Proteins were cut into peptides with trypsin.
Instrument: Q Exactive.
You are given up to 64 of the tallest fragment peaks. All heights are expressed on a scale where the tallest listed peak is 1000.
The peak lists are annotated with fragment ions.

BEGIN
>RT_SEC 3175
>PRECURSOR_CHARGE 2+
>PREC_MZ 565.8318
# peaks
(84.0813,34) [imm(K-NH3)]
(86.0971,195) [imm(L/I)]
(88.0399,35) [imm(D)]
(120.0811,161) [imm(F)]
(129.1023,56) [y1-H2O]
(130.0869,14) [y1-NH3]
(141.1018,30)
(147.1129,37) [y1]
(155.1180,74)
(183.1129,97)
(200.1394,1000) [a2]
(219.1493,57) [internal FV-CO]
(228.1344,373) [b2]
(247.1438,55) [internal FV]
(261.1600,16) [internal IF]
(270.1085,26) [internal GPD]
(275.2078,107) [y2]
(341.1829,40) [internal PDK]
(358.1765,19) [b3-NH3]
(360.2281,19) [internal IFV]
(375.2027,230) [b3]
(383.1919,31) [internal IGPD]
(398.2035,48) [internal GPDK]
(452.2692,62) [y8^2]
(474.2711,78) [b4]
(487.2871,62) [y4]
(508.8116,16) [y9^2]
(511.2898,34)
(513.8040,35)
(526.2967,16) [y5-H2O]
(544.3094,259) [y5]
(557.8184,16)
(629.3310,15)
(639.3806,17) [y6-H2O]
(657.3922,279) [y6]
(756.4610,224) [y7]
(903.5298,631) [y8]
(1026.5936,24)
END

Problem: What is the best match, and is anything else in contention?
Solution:
* NIFVIGPDKK	confident

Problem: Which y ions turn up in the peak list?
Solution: y1, y2, y4, y5, y6, y7, y8 and y9.

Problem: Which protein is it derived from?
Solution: Peroxiredoxin (F7D13_02415, A0ABX6EE89, Methylocystis rosea), residues 132 to 141; number of other genes with the same peptide: 1.

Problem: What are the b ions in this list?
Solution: b2, b3 and b4.